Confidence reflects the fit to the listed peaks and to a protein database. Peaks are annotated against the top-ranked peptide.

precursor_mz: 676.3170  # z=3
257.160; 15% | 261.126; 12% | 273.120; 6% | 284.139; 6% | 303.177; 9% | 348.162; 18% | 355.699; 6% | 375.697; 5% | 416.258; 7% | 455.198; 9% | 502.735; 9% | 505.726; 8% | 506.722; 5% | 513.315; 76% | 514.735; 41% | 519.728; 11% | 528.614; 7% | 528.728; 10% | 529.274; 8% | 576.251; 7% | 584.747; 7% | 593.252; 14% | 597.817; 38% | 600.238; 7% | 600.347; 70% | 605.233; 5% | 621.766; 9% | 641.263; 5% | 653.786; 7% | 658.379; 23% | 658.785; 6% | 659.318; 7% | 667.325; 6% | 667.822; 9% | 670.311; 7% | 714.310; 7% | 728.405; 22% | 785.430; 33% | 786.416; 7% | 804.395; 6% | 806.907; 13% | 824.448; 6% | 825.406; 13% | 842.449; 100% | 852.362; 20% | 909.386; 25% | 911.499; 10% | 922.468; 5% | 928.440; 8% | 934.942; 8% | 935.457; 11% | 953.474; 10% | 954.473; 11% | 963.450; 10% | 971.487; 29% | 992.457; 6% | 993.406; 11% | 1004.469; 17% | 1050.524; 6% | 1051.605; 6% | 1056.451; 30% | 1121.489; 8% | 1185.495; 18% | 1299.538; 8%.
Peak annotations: 303.177 [y2] | 416.258 [y3] | 513.315 [y4] | 257.160 [y4(2+)] | 600.347 [y5] | 728.405 [y6] | 785.430 [y7] | 842.449 [y8] | 971.487 [y9] | 804.395 [y14(2+)] | 934.942 [y16(2+)] | 963.450 [y17(2+)] | 273.120 [b3] | 576.251 [b5] | 852.362 [b7] | 909.386 [b8] | 455.198 [b8(2+)] | 1056.451 [b9] | 528.728 [b9(2+)] | 1185.495 [b10] | 593.252 [b10(2+)] | 621.766 [b11(2+)] | 1299.538 [b12] | 714.310 [b13(2+)] | 355.699 [y6-H2O(2+)] | 824.448 [y8-H2O] | 825.406 [y8-NH3] | 953.474 [y9-H2O] | 954.473 [y9-NH3] | 992.457 [b9-CH4SO] | 519.728 [b9-H2O(2+)] | 584.747 [b10-NH3(2+)] | 641.263 [b12-H2O(2+)] | 670.311 [precursor-H2O(3+)]
Candidates, best first: {"TGNM(ox)RFEGFEGGQSPLQR": "99%"}
Mods: oxidation on M4
Chemical formula: C85H131N27O29S
Monoisotopic mass: 2025.9327 Da
Precursor error: -1.7 ppm
Matched intensity: 66%
Cleavages seen: 15 of 17
Organism: Myxococcus xanthus
Stretches of unproven order: F6-E7, Q17-R18

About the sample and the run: The sample analysed here came from Myxococcus xanthus DK 1622. Sample conditions: strain: DK1622 background; material: cells. Proteins were proteolysed with trypsin. Instrument used: Orbitrap Exploris 480. Fragmentation used: HCD.